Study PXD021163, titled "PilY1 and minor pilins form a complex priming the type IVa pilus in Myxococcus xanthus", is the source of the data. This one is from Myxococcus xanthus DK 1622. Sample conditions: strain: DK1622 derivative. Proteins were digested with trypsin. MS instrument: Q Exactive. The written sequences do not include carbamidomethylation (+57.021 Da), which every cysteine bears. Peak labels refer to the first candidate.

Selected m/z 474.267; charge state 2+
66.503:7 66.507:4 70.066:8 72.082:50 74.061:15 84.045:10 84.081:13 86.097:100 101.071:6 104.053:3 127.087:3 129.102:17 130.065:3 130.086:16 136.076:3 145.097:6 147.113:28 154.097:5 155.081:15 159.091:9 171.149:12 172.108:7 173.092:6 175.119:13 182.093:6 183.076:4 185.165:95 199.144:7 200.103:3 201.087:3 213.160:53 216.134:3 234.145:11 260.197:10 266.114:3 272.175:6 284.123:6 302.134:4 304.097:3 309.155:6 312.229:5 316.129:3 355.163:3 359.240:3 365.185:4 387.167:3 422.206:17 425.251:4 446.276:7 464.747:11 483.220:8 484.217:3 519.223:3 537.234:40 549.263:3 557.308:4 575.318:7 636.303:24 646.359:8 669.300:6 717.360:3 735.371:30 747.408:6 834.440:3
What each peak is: 147.113 y1, 234.145 y2, 365.185 y3, 422.206 y4, 537.234 y5, 636.303 y6, 735.371 y7, 834.440 y8, 213.160 b2, 312.229 b3, 129.102 y1-H2O, 130.086 y1-NH3, 216.134 y2-H2O, 519.223 y5-H2O, 717.360 y7-H2O, 185.165 a2, 171.149 VV-CO internal, 199.144 VV internal, 304.097 N[+0.9840]GM internal, 72.082 imm V, 84.081 imm K-NH3, 86.097 imm L/I, 104.053 imm M
Peptide call: LVVVN[+0.9840]GMSK
Conf.: 99%
Mods: deamidation on N5; Intensity explained: 68%; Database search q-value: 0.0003; Measured neutral mass: 946.519 Da; Order not fixed by the main ion series: none